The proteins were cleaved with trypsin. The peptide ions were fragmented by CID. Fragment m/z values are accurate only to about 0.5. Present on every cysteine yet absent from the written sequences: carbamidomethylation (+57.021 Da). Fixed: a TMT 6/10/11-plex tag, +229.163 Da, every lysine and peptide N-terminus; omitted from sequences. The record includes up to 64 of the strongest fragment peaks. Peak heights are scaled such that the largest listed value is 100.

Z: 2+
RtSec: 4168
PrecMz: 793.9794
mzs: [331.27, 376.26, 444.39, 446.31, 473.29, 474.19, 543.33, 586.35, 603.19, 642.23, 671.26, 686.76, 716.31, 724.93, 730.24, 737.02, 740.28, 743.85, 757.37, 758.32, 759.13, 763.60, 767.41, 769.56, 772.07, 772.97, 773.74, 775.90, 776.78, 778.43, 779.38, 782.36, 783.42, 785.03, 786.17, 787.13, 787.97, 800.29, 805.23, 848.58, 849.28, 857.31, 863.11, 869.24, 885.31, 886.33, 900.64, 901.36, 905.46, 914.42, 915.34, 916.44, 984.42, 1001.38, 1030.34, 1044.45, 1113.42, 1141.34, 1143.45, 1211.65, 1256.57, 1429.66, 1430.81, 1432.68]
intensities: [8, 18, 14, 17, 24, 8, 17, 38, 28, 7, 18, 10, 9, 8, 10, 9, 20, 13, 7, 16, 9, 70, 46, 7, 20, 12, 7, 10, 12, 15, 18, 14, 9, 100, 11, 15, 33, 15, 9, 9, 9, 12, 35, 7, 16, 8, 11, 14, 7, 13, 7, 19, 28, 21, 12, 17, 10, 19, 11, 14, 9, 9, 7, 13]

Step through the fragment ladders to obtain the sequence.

For the precursor at m/z 793.9794 in charge state 2+, the neutral mass is 1585.944 Da.

Stepping through the y ions from the C-terminus, beginning from water plus a proton (19.018):
y1 376.26: +357.24 = K(+229.16)
y3 586.35: +210.09 = a gap that could be L/I + P
y5 730.24: +143.89 = a gap that could be G + S
y(n) 916.44: +186.20 = a gap that could be W, or A + D, or E + G, or S + V
y(n) 1044.45: +128.01 = Q
y(n) 1143.45: +99.00 = V
y(n) 1256.57: +113.12 = L/I
Between the last y ion and the whole peptide (MH+): 330.38 = T with the terminal +229.16

b ladder as read from the N-terminus, with a proton (1.007) as the base:
b1 331.27: +330.26 = T with the terminal +229.16
b2 444.39: +113.12 = L/I
b3 543.33: +98.94 = V
b4 671.26: +127.93 = Q
b5 800.29: +129.03 = E
b6 857.31: +57.02 = G
b7 914.42: +57.11 = G
b8 1001.38: +86.96 = S
b10 1211.65: +210.27 = a gap that could be L/I + P
MH+ less water exceeds the last b ion by 357.29, corresponding to K(+229.16)

What the steps support is TLVQEGGS(210.27 Da)K; they leave the rest open. I and L are not distinguished.

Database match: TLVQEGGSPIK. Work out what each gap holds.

- PI: calculated 210.137, observed 210.27
Peptide mass: 1585.945 Da (calculated).

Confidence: confident, 99%
Annotation:
331.27	b1
376.26	y1
444.39	b2
543.33	b3
586.35	y3
671.26	b4
730.24	y5
769.56	y6-H2O
782.36	b5-H2O
785.03	precursor-H2O^2
800.29	b5
857.31	b6
914.42	b7
915.34	b7 isotope
916.44	y7
984.42	b8-NH3
1001.38	b8
1044.45	y8
1143.45	y9
1211.65	b10
1256.57	y10